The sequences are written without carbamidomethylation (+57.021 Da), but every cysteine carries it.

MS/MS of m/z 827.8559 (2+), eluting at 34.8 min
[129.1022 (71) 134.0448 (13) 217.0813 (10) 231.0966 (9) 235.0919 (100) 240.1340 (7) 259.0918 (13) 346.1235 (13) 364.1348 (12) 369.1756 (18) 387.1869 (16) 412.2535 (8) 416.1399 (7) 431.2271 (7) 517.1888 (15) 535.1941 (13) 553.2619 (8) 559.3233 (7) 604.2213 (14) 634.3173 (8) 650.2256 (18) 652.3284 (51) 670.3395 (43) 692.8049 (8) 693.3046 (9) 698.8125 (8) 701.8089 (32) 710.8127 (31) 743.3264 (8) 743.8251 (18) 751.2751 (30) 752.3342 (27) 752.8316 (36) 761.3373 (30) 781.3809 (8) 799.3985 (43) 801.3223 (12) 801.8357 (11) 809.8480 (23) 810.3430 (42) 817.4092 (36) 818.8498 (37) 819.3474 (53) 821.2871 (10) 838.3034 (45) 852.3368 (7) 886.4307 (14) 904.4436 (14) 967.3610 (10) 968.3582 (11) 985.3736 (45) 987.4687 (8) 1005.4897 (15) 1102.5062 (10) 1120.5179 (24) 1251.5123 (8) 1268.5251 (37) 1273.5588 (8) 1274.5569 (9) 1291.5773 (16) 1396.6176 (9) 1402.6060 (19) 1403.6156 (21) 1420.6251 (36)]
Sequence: EEKPSVFSTDGNETD - near certain, 99%
Monoisotopic mass: 1653.7006 Da; Precursor error: -2.0 ppm; Intensity explained: 81%; Taxon: Homo sapiens
Annotation: 134.0448: y1, 217.0813: y2-H2O, 231.0966: a2, 235.0919: y2, 259.0918: b2, 346.1235: y3-H2O, 364.1348: y3, 369.1756: b3-H2O, 387.1869: b3, 412.2535: int. KPSV, 416.1399: int. DGNE, 431.2271: int. PSVF, 517.1888: y5-H2O, 535.1941: y5, 553.2619: b5-H2O, 650.2256: y6, 652.3284: b6-H2O, 670.3395: b6, 698.8125: y13²⁺, 701.8089: b13-H2O²⁺, 710.8127: b13²⁺, 751.2751: y7, 752.3342: b14-H2O²⁺, 752.8316: b14-NH3²⁺, 761.3373: b14²⁺, 799.3985: b7-H2O, 817.4092: b7, 818.8498: prec-H2O²⁺, 819.3474: prec-NH3²⁺, 821.2871: y8-NH3, 838.3034: y8, 886.4307: b8-H2O, 904.4436: b8, 967.3610: y9-H2O, 968.3582: y9-H2O isotope, 985.3736: y9, 987.4687: b9-H2O, 1005.4897: b9, 1102.5062: b10-H2O, 1120.5179: b10, 1251.5123: y12-NH3, 1268.5251: y12, 1273.5588: b12-H2O, 1274.5569: b12-NH3, 1291.5773: b12, 1396.6176: y13, 1402.6060: b13-H2O, 1403.6156: b13-H2O isotope, 1420.6251: b13

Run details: Sample source (organism): Homo sapiens. Fragmentation | HCD.